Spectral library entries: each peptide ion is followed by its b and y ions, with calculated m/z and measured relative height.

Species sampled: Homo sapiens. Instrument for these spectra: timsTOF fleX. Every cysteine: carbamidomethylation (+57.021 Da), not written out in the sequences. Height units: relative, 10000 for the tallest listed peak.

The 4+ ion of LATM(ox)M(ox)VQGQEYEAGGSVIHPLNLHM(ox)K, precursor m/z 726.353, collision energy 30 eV
294.148=6294 y2
431.207=833 y3
433.212=2686 b4
503.269=6113 y8(2+)
559.811=6572 y9(2+)
580.247=4629 b5
609.345=10000 y10(2+)
652.861=6758 y11(2+)
679.315=5371 b6
681.372=5557 y12(2+)
709.882=9443 y13(2+)
745.401=5649 y14(2+)
807.374=7500 b7
809.922=8149 y15(2+)
864.395=5557 b8
868.471=3796 y7
891.454=6665 y16(2+)
955.975=3147 y17(2+)
992.454=3240 b9
1005.530=1945 y8
1048.515=5371 y19(2+)
1118.614=4536 y9
1121.497=5278 b10
1217.682=4260 y10
1284.560=833 b11

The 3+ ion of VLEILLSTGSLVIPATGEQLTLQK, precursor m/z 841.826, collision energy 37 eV
342.202=1586 b3
455.286=3599 b4
489.303=4329 y4
568.370=4451 b5
593.327=5913 y11(2+)
649.869=10000 y12(2+)
681.455=1219 b6
768.487=1830 b7
926.556=3416 b9
1013.588=1464 b10
1017.557=2317 y9
1088.595=3049 y10
1126.672=671 b11
1185.647=1219 y11

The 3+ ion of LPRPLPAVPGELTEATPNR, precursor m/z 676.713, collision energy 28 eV
386.215=3621 y3
422.774=6440 b8(2+)
451.241=10000 y8(2+)
487.262=3804 y4
515.762=5151 y9(2+)
558.299=4355 y5
564.332=5337 b11(2+)
577.382=552 b5
592.799=6318 y11(2+)
620.874=2944 b12(2+)
642.333=4968 y12(2+)
671.398=4111 b13(2+)
687.342=8525 y6
726.378=1718 y14(2+)
735.919=5093 b14(2+)
745.472=4968 b7
771.438=3743 b15(2+)
788.390=3066 y7
821.962=3313 b16(2+)
844.540=8223 b8
901.474=2761 y8
1030.516=2883 y9
1087.538=2147 y10
1127.657=5093 b11
1184.591=1841 y11
1240.741=2208 b12

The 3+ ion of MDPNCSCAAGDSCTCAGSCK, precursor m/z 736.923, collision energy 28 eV
247.075=7371 b2
451.197=9604 y4
515.691=8289 y9(2+)
522.234=7371 y5
601.715=6579 y11(2+)
618.201=3289 b5
637.234=7239 y12(2+)
672.753=8157 y13(2+)
682.265=7107 y6
783.312=9213 y7
796.284=10000 y15(2+)
865.264=1316 b7
876.299=6975 y16(2+)
936.301=4739 b8
943.343=5264 y8
1007.338=1843 b9
1030.375=1973 y9
1179.386=1711 b11
1202.423=4079 y11

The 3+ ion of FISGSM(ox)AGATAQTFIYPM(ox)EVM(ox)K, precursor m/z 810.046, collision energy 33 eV
383.677=3816 y6(2+)
465.209=4580 y7(2+)
521.751=3589 y8(2+)
522.259=6182 y4
639.281=2520 b6
645.809=3435 y10(2+)
710.318=4199 b7
745.357=5112 y12(2+)
766.347=10000 y6
767.339=4656 b8
838.376=992 b9
929.411=8018 y7
939.424=1755 b10
1010.461=3281 b11
1042.495=5801 y8
1084.489=6030 y20(2+)
1138.520=3054 b12
1189.563=2213 y9
1290.611=2443 y10

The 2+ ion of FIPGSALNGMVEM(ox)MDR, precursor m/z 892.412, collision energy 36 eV
261.160=10000 b2
686.387=5537 b7
697.264=6431 y5
800.430=2142 b8
927.373=3572 y7
984.395=1964 y8
1098.438=7144 y9

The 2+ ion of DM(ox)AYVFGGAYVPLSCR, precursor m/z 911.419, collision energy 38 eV
334.107=5923 b3
497.170=4175 b4
535.266=10000 y4
596.238=4272 b5
632.318=2330 y5
731.387=5146 y6
743.307=1748 b6
800.328=5532 b7
1190.519=4465 b11
1226.599=4370 y11

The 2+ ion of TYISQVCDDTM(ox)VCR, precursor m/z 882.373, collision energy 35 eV
378.202=6753 b3
434.218=5322 y3
465.234=10000 b4
593.293=6494 b5
682.301=7920 y5
692.361=7920 b6
797.328=5713 y6
852.392=8052 b7
912.355=5322 y7
1072.386=5454 y8
1171.454=2856 y9
1330.529=2727 b11
1386.545=8701 y11

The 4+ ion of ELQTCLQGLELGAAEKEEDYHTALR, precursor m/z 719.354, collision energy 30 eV
243.134=5166 b2
299.177=2749 y5(2+)
371.193=4084 b3
460.288=5415 y4
472.240=5332 b4
631.312=3584 y10(2+)
731.352=3083 y12(2+)
745.355=3667 b6
760.410=5415 y6
795.381=5835 y14(2+)
851.923=7998 y15(2+)
873.413=10000 b7
916.445=4917 y16(2+)
930.435=6919 b8
1001.497=4917 y18(2+)
1065.527=5415 y19(2+)
1122.069=3083 y20(2+)
1172.562=4417 b10

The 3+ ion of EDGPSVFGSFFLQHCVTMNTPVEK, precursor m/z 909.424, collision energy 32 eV
486.183=3250 b5
573.324=3999 y5
585.251=6875 b6
687.367=10000 y6
732.320=2500 b7
818.408=4375 y7
919.455=5752 y8
969.466=7002 y16(2+)
997.977=6626 y17(2+)
1071.511=5874 y18(2+)
1121.045=4875 y19(2+)
1164.561=1250 y20(2+)
1178.554=6377 y10

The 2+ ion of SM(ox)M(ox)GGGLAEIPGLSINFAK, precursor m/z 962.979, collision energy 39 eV
439.132=7202 b4
479.261=4600 y4
553.174=6401 b6
592.345=5400 y5
666.259=5498 b7
679.377=3601 y6
737.296=1000 b8
792.461=2600 y7
866.338=1300 b9
946.536=7100 y9
979.422=10000 b10
1059.620=3999 y10
1188.662=4299 y11
1259.699=2300 y12
1372.783=3601 y13
1429.805=4399 y14

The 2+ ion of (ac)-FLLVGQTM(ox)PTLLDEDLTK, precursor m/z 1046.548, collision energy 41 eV
946.509=10000 y8
1045.539=6001 b9
1047.557=8667 y9
1146.586=3733 b10
1291.645=5332 y11

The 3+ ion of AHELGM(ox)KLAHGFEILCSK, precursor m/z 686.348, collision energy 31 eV
234.145=7847 y2
545.771=5386 y9(2+)
832.435=7383 b15(2+)
896.455=10000 y7
896.466=8462 b8